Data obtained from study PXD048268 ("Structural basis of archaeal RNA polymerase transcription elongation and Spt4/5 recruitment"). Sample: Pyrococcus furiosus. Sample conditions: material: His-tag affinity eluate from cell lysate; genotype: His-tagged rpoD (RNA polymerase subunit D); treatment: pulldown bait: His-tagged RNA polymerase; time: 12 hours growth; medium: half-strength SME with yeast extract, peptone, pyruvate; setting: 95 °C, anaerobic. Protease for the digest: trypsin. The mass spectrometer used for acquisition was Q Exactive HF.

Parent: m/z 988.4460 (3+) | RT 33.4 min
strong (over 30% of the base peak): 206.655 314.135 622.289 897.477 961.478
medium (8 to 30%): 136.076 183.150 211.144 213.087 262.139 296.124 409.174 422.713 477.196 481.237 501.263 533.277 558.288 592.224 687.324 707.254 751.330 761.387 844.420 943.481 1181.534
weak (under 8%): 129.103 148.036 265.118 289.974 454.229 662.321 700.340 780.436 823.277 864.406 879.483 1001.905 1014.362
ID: KM[+15.9949]SAVEVTVPDTYDDDGYPIEGGVM[+15.9949]DK (confidence 90%)
PTMs: oxidation on M2 and oxidation on M25
Formula: C126H195N29O49S2
Theoretical neutral mass: 2962.3100 Da
Error: +2.1 ppm
Measured neutral mass: 2962.316 Da
Order taken from the database: K1-V5, T8-V9, P10-D16, G17-Y18, G22-V24, D26-K27
Peak annotations:
129.10  y1-H2O
136.08  imm Y
183.15  int PI-CO
211.14  int PI
213.09  int PD
262.14  y2
265.12  int TY
296.12  int PDT-H2O
314.14  int PDT
409.17  y3
422.71  b8-H2O++
454.23  int PIEGG
477.20  int PDTY
481.24  y9++
533.28  b5
558.29  y6-CH4SO
592.22  int PDTYD
622.29  y6
662.32  b6
707.25  int PDTYDD
751.33  y7
761.39  b7
844.42  b8-H2O
864.41  y8
943.48  b9-H2O
961.48  y9
1001.91  y18++
1181.53  y11